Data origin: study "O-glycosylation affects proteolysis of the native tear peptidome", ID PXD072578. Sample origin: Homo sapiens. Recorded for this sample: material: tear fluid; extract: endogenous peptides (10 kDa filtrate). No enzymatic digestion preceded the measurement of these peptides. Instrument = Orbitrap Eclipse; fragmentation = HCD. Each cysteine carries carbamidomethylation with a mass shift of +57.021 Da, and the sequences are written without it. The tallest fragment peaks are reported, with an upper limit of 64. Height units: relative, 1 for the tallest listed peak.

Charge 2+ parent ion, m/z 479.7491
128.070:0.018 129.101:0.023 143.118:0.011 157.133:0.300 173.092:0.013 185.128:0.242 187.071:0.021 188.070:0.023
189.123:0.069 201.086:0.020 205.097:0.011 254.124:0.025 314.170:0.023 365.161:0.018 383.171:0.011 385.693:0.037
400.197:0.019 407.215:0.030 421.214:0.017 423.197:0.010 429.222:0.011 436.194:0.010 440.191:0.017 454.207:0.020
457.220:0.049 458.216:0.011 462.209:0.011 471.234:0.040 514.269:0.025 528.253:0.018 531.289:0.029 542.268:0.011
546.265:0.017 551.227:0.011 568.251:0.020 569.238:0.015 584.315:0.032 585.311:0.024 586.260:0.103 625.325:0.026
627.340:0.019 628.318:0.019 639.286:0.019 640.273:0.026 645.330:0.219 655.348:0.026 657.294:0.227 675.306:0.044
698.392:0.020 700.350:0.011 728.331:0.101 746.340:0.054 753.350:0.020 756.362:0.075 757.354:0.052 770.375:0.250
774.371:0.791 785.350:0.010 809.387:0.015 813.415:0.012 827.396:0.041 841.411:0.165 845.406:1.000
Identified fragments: 845.41 = y8, 774.37 = y7, 157.13 = a2, 770.38 = b7, 185.13 = b2, 645.33 = y6, 841.41 = b8, 756.36 = y7-H2O, 189.12 = y2, 757.35 = y7-NH3, 827.40 = y8-H2O, 471.23 = p-NH3 2+, 385.69 = b7 2+, 584.32 = b5, 531.29 = y5, 655.35 = b6, 514.27 = y5-NH3, 314.17 = b3, 187.07 = int. AD, 753.35 = b7-NH3, 201.09 = int. AE, 421.21 = b8 2+, 173.09 = int. AE-CO, 813.42 = a8
Ranked matches:
1. IAENRADAV	99%
Mods: none
Theoretical neutral mass: 957.4880 Da
Precursor error: -4.5 ppm
Intensity explained: 76%
Bond coverage: 8 of 8
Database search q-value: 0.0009
Taxon: Homo sapiens
Precursor neutral mass: 957.484 Da
Residues the ladder does not order: none